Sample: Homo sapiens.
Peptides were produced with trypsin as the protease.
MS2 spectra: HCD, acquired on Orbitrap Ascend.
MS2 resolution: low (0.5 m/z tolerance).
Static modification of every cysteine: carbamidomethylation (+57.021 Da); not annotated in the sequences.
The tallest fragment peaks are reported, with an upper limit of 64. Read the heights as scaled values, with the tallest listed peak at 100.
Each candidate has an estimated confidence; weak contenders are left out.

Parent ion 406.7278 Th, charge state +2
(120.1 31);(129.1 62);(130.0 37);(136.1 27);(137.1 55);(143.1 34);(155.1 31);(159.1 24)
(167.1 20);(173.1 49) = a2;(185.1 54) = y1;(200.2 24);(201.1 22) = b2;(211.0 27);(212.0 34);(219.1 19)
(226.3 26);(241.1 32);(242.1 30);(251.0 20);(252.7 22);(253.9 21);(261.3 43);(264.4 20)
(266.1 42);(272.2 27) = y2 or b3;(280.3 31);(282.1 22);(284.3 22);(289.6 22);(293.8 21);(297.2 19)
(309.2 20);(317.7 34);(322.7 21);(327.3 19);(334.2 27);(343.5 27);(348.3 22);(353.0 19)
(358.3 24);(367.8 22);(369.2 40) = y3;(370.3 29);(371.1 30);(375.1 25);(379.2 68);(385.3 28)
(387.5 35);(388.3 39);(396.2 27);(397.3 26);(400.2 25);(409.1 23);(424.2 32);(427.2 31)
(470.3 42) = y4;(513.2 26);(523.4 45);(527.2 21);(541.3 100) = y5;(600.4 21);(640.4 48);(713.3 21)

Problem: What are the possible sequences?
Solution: TVAATPSR(+10.01), firm, 99%

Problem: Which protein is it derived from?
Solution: TOG array regulator of axonemal microtubules protein 2 (TOGARAM2, Q6ZUX3), residues 245 to 252.

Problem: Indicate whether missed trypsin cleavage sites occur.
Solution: No missed sites.

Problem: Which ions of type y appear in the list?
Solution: y1, y3, y4 and y5.